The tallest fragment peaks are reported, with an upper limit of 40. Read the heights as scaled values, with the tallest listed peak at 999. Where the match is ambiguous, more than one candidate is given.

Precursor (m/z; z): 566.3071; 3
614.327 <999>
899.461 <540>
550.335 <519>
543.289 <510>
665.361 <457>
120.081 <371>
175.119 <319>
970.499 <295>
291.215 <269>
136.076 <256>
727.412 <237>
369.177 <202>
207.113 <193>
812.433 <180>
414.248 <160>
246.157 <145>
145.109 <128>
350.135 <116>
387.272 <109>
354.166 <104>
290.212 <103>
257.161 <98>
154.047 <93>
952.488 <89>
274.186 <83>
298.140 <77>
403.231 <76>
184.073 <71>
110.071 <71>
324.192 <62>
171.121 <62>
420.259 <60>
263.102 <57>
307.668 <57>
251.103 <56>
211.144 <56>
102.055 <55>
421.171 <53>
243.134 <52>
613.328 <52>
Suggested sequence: [+144.1021]-TPAEALASFDYIVR (0.99)
PTMs: an iTRAQ 4-plex tag on the N-terminus | Formula: C75[13C]3H121N18[15N]O23 | Calculated monoisotopic mass: 1695.8954 Da | Matched intensity: 81% | Cleavages seen: 12 of 13 | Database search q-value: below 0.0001
Annotation: 102.06 (immonium E); 120.08 (immonium F); 136.08 (immonium Y); 145.11 (cleaved tag); 175.12 (y1+); 246.16 (b1+); 257.16 (y2-NH3+); 263.10 (int. FD); 274.19 (y2+); 298.14 (int. PAE); 350.14 (int. SFD); 369.18 (int. PAEA); 387.27 (y3+); 414.25 (b3+); 421.17 (int. ASFD); 543.29 (b4+); 550.34 (y4+); 614.33 (b5+); 665.36 (y5+); 727.41 (b6+); 812.43 (y6+); 899.46 (y7+); 952.49 (y8-H2O+); 970.50 (y8+)

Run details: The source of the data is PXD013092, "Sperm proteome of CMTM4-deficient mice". The analysed material came from Mus musculus. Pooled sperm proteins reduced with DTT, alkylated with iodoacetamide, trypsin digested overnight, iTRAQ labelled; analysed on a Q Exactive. Experimental condition: material: sperm; itraq mix: Cmtm4 knockout and wild type. Proteolytic enzyme: trypsin. The mass spectrometer used for acquisition was Q Exactive.